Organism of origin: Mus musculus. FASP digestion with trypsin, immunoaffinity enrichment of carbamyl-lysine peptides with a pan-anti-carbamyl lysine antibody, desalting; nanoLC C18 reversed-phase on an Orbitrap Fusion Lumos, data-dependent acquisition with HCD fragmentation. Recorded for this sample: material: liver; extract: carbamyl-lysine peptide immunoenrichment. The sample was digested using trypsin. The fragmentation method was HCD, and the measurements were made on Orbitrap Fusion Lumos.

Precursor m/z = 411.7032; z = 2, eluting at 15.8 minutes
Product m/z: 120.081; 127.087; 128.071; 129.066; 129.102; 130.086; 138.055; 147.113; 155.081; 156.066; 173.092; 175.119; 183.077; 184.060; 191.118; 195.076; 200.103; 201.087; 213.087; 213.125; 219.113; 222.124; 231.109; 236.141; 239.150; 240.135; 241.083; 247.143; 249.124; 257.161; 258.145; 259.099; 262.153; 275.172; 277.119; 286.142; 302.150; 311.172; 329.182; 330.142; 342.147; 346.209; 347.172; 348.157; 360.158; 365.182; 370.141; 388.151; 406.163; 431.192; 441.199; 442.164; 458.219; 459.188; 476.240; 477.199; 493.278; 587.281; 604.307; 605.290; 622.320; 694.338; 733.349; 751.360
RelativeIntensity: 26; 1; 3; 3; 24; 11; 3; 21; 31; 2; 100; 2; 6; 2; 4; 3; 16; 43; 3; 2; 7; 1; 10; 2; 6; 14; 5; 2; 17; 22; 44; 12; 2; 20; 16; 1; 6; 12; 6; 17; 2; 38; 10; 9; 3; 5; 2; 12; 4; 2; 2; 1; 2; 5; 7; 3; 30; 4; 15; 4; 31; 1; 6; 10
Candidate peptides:
  AEEFAQK: 99%
PTMs: none
Monoisotopic mass: 821.3919 Da
Precursor error: -0.1 ppm
Matched intensity: 76%
Bond coverage: 6 of 6
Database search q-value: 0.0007
Source protein: Trans-1,2-dihydrobenzene-1,2-diol dehydrogenase (Dhdh, Q9DBB8)
Location: 42-48
Neutral mass: 821.392 Da
Peak annotations:
- immonium F, 120.081
- y1-H2O, 129.102
- y1-NH3, 130.086
- y1, 147.113
- a2, 173.092
- b2-H2O, 183.077
- int. FA-CO, 191.118
- int. AQ, 200.103
- b2, 201.087
- int. FA, 219.113
- y4^2+, 247.143
- int. EF-CO, 249.124
- y2-H2O, 257.161
- y2-NH3, 258.145
- y2, 275.172
- int. EF, 277.119
- y3-NH3, 329.182
- y3, 346.209
- int. FAQ, 347.172
- int. EFA, 348.157
- int. EEF-H2O, 388.151
- int. EEF, 406.163
- b4-H2O, 459.188
- b4, 477.199
- y4, 493.278
- y5-H2O, 604.307
- y5-NH3, 605.290
- y5, 622.320
- y6-H2O, 733.349
- y6, 751.360